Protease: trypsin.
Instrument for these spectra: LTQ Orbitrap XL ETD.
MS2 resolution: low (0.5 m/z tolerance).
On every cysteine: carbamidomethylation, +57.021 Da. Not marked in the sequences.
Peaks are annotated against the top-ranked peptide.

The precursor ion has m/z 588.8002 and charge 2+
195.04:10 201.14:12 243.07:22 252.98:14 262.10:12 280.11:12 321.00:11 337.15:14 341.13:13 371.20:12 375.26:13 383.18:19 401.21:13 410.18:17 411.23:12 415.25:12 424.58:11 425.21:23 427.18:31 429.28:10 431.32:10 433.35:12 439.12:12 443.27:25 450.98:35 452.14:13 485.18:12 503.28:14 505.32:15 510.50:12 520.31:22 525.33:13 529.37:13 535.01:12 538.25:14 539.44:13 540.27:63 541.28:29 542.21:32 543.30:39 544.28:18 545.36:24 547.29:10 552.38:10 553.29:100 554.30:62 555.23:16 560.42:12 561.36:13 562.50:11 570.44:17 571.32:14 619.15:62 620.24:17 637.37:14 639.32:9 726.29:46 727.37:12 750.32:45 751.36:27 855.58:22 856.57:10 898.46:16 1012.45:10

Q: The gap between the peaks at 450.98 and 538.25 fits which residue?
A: A gap of 87.27 fits serine (S), residue mass 87.03.

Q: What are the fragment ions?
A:
mz,ion
280.11,y2
427.18,y3
540.27,y4
639.32,y5
726.29,y6
450.98,b4
538.25,b5
637.37,b6
750.32,b7
262.10,y2-H2O
410.18,y3-NH3
452.14,b4 M+1
541.28,y4 M+1
727.37,y6 M+1
751.36,b7 M+1

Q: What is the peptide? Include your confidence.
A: {"[Gln->pyro-Glu]-QPIESVIFNF": "99%"}

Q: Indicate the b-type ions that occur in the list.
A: b4, b5, b6 and b7.

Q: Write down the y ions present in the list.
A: y2, y3, y4, y5 and y6.

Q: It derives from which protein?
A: Uncharacterized protein (Tc00.1047053509627.40, Q4CY99), residues 126 to 135.

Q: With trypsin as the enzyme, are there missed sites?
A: No site was missed.